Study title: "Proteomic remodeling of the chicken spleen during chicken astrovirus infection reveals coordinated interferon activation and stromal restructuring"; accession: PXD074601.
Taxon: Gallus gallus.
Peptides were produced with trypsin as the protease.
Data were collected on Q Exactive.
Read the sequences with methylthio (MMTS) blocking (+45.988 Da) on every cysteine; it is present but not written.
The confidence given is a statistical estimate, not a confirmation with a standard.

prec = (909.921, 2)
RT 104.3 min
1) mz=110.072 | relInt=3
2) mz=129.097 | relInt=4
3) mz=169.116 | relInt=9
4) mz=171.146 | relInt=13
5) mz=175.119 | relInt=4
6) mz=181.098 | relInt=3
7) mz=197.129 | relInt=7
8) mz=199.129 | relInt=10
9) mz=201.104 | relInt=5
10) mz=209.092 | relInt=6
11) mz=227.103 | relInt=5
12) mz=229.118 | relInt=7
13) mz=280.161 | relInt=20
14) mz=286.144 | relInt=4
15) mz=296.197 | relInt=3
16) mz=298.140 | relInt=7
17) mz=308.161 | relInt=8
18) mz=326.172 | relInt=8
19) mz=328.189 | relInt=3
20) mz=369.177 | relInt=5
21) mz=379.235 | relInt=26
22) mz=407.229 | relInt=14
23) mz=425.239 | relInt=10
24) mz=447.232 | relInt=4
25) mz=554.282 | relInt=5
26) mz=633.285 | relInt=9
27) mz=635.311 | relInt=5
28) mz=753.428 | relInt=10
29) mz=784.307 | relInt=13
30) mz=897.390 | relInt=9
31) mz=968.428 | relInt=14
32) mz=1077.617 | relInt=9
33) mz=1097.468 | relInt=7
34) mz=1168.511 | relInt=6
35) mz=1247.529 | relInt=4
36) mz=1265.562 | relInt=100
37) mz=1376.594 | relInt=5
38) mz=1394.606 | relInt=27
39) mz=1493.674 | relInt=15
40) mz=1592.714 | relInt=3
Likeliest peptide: EPVVEPAEALCSTGQSR
Estimated probability: 99%
Modifications: only the fixed ones | Explained intensity: 71% | Bond coverage: 12 of 16 | From protein: Smoothelin (SMTN, A0A8V0ZU10) | Location: 318-334 | Neutral mass: 1817.827 Da | Stretches of unproven order: E1-P2, S12-T13, G14-S16
Fragment matches:
ion	m/z
y1	175.12
internal PV	197.13
b2-18	209.09
b2	227.10
internal VE	229.12
internal PVV	296.20
internal EPA	298.14
b3-18	308.16
b3	326.17
internal VVE	328.19
internal PAEA	369.18
b4-18	407.23
b4	425.24
y4	447.23
b5	554.28
y12^2	633.29
y6	635.31
y7	784.31
y8	897.39
y9	968.43
y10	1097.47
y11	1168.51
y12	1265.56
y13-18	1376.59
y13	1394.61
y14	1493.67